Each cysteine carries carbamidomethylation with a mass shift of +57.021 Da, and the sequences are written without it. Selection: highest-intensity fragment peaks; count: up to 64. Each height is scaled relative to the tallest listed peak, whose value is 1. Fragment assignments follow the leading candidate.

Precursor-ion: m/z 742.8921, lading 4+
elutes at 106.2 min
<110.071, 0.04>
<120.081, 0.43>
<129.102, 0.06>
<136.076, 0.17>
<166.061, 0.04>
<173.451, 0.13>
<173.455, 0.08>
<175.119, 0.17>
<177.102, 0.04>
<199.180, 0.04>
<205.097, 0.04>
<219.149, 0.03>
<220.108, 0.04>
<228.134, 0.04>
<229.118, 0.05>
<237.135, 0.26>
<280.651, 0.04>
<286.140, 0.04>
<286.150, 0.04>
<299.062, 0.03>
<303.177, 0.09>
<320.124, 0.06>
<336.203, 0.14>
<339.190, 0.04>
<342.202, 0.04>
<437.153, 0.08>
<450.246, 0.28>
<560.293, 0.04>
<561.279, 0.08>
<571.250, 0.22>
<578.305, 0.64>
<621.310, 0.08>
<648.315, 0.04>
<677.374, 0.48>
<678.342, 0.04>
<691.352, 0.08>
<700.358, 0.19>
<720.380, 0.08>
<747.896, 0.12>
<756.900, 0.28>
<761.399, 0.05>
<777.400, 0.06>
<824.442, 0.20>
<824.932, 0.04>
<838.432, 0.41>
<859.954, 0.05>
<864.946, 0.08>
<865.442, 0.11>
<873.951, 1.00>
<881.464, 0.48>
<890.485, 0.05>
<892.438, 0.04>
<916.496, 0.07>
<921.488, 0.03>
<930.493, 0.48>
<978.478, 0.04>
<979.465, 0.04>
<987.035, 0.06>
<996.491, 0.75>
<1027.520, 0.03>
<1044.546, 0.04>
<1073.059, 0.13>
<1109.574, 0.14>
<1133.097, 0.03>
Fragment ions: y1 +R (175.119) | y2 +Q (303.177) | y3 +F (450.246) | y4 +Q (578.305) | y5 +V (677.374) | y5++ (339.190) | y6 +F (824.442) | y7 +G (881.464) | y8 +D (996.491) | y9 +I (1109.574) | b2 +VH (237.135) | b3 +V (336.203) | b6 +GNN (621.310) | b7 +V (720.380) | b8 +G (777.400) | b9 +I (890.485) | b14++ (700.358) | b15++ +I (756.900) | b16++ +Y (838.432) | b17++ +A (873.951) | b18++ +L (930.493) | b19++ +I (987.035) | b20++ +D (1044.546) | b21++ +G (1073.059) | y2-NH3 (286.150) | y4-H2O (560.293) | y4-NH3 (561.279) | y8-H2O (978.478) | y8-NH3 (979.465) | b14-H2O++ (691.352) | b15-H2O++ (747.896) | b17-H2O++ (864.946) | b17-NH3++ (865.442) | b18-H2O++ (921.488) | int. GF-CO (177.102) | int. GF (205.097) | int. VQ (228.134) | int. ID (229.118) | int. IDG (286.140) | int. DGF (320.124) | int. LID (342.202) | imm(H) (110.071) | imm(F) (120.081) | imm(Y) (136.076)
Peptide call: VHVGNNVGIGVDHTIYALIDGFVQFQR - 0.99
Modifications: none; Molecular formula: C135H206N38O38; Calculated monoisotopic mass: 2967.5355 Da; Precursor mass error: +1.3 ppm; Bond coverage: 19 of 26; Source protein: Large ribosomal subunit protein bL27 (rpmA, A0AA86AKJ3); Position in protein: 45-71

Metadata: The study's record names Sulfurospirillum multivorans and Sulfurospirillum cavolei NBRC 109482. Recorded for this sample: material: cells; extract: crude extract, short SDS gel cleanup. Digestion: trypsin. Fragmentation by HCD; spectra measured on Orbitrap Fusion.